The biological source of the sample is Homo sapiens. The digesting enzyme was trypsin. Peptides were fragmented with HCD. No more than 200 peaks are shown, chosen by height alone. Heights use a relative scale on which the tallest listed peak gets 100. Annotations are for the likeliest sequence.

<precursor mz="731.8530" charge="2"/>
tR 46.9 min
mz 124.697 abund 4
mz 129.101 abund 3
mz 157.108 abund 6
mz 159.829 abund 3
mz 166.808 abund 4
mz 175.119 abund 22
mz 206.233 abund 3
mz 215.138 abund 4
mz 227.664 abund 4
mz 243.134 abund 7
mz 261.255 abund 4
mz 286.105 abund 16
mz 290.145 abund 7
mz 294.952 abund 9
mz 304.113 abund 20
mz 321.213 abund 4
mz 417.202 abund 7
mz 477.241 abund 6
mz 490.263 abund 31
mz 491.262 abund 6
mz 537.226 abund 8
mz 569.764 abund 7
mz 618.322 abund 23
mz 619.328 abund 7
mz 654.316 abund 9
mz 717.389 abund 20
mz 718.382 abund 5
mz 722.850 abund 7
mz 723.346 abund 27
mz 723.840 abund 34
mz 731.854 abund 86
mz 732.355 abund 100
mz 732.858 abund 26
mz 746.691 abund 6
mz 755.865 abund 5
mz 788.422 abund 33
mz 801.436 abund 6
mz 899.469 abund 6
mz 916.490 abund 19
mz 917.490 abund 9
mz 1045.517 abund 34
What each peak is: y1-H2O 157.108, y1 175.119, internal EI-CO 215.138, internal EI 243.134, b3-H2O 286.105, y2 290.145, b3 304.113, b4 417.202, y4 490.263, y4 isotope 491.262, y5 618.322, y5 isotope 619.328, y6 717.389, parent-NH3 2+ 722.850, parent-NH3 2+ isotope 723.346, y7 788.422, y8-NH3 899.469, y8 916.490, y8 isotope 917.490, y9 1045.517
ID: SSEIEQAVQSLDR selected as M+1
Estimated confidence: high
Modified residues: none; Formula: C59H100N18O25; Backbone bonds with an ion: 9 of 12; From protein: Actin-related protein 2/3 complex subunit 5-like protein (ARPC5L, Q9BPX5); Location: 90-102